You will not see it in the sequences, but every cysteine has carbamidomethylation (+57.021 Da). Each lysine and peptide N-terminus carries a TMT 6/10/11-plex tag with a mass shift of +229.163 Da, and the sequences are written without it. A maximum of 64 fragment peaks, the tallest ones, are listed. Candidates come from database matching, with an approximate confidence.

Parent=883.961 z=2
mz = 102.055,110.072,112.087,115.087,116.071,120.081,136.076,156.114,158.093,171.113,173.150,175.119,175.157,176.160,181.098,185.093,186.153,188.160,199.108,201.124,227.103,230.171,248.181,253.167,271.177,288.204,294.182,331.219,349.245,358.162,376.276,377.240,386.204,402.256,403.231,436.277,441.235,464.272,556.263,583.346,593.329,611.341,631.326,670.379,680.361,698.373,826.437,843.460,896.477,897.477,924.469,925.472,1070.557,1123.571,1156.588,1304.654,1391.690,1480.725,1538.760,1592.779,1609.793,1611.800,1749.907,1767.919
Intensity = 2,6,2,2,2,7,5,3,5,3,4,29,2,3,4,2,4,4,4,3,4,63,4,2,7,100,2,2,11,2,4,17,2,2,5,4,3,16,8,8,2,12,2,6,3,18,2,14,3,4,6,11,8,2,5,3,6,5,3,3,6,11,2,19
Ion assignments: [(288.20, "y2+"), (230.17, "intact tag"), (175.12, "y1+"), (698.37, "b4+"), (377.24, "b1+"), (464.27, "b2+"), (843.46, "y7+"), (611.34, "b3+"), (349.25, "a1+"), (583.35, "a3+"), (556.26, "PTLED internal"), (271.18, "y2-NH3+"), (120.08, "imm. F"), (924.47, "b6+"), (670.38, "a4+"), (403.23, "y3+"), (158.09, "y1-NH3+"), (1156.59, "y10+"), (199.11, "PT internal"), (436.28, "a2+"), (227.10, "PE internal"), (181.10, "PT-H2O internal"), (680.36, "b4-H2O+"), (441.24, "EPTL internal"), (171.11, "PT-CO internal"), (896.48, "a6+"), (112.09, "imm. R-NH3"), (358.16, "LED internal"), (593.33, "b3-H2O+"), (185.09, "SP internal"), (386.20, "y3-NH3+"), (102.06, "imm. E"), (826.44, "y7-NH3+")]
Leading candidate: FSFSPEPTLEDIR, high, 99%
Modifications: only the fixed ones
Bond coverage: 8 of 12
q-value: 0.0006
Species: Homo sapiens

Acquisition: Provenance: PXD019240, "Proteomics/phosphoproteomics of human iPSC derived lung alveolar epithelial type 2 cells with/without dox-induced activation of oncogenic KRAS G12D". The sample comes from Homo sapiens. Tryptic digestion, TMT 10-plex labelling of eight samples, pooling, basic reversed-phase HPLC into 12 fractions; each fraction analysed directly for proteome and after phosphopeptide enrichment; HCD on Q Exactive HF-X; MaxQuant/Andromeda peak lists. Recorded for this sample: strain: iPSC line with NKX2-1 GFP and SFTPC tdTomato reporters; material: iPSC-derived alveolar epithelial type 2 cells; genotype: doxycycline-inducible KRAS G12D in AAVS1; extract: whole proteome; tmt mix: doxycycline vs vehicle. Enzyme: trypsin. The measurements were made on Q Exactive HF-X. Note that fragments of known charge are reported as if singly charged.